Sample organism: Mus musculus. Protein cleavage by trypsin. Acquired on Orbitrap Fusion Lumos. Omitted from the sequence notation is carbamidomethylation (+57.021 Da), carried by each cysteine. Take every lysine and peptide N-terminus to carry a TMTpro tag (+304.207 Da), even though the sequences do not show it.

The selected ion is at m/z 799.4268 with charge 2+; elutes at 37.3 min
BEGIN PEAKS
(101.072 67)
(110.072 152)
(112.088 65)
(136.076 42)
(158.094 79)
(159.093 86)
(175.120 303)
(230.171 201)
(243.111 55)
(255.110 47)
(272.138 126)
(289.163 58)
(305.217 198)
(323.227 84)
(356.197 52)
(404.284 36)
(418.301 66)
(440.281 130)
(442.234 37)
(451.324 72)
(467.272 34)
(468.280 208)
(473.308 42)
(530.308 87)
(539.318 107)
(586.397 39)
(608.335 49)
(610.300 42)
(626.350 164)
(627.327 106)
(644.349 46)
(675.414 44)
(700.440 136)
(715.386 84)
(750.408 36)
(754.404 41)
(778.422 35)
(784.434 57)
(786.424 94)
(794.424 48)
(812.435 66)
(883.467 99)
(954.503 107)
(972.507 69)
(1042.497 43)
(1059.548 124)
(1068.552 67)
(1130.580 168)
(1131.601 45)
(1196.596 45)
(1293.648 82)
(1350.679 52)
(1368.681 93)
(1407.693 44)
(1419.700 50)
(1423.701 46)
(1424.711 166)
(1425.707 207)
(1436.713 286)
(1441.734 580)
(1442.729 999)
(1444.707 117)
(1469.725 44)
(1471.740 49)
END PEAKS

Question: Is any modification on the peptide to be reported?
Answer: None.

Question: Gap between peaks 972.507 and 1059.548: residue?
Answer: The match is serine (S): gap 87.041, residue mass 87.032.

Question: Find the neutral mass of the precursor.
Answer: Multiplying (m/z − 1.00728) by 2 gives a neutral mass of 1596.839 Da.

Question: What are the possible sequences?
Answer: YASWAANQINR
Estimated confidence: almost certain

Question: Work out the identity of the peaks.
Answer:
101.072	imm. Q
112.088	imm. R-NH3
136.076	imm. Y
158.094	y1-NH3
159.093	imm. W
175.120	y1
272.138	y2-NH3
289.163	y2
305.217	whole tag
356.197	int NQI
440.281	a1
468.280	b1
530.308	y4
539.318	b2
608.335	b3-H2O
626.350	b3
627.327	y5-NH3
644.349	y5
715.386	y6
784.434	a4
786.424	y7
794.424	b4-H2O
812.435	b4
883.467	b5
954.503	b6
972.507	y8
1059.548	y9
1068.552	b7
1130.580	y10
1196.596	b8

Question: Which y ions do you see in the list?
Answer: y1, y2, y4, y5, y6, y7, y8, y9 and y10.

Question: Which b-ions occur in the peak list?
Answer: b1, b2, b3, b4, b5, b6, b7 and b8.